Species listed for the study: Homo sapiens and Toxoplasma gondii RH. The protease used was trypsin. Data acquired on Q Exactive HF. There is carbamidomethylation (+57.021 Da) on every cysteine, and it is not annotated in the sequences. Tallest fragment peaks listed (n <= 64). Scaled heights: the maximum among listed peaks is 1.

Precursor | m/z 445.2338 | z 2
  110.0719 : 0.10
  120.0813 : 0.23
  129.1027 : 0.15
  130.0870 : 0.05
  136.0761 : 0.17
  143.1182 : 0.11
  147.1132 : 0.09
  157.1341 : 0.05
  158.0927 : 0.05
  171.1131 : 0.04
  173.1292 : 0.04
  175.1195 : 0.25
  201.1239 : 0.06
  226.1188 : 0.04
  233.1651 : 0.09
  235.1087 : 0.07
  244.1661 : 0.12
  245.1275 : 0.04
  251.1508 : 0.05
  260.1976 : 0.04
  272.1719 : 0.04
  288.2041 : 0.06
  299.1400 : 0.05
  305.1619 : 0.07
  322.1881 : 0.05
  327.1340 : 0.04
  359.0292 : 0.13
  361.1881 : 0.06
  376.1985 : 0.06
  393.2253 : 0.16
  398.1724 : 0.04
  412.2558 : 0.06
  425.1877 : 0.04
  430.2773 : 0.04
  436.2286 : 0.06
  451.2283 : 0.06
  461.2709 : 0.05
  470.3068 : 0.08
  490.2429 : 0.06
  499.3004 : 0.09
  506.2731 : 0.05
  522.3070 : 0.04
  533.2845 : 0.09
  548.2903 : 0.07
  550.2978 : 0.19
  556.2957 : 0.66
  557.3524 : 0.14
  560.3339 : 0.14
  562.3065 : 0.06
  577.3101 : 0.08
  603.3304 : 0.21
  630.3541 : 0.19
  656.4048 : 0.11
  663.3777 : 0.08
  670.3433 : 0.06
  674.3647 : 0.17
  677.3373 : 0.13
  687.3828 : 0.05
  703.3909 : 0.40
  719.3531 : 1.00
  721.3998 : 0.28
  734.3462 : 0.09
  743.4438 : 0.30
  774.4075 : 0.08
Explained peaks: 120.08 immonium F, 136.08 immonium Y, 143.12 a2, 158.09 y1-NH3, 171.11 b2, 175.12 y1, 305.16 y2-NH3, 322.19 y2, 376.20 y3-NH3, 393.23 y3, 398.17 int(YYA), 436.23 p-H2O++, 719.35 y5
Possible sequences:
#1 AVYYAFR, 98%
Modified residues: none
Mass error: +4.1 ppm
Explained intensity: 29%
Bond coverage: 4 of 6
Protein: Uncharacterized protein (BN1205_027560, B6KRG4)
Observed mass: 888.453 Da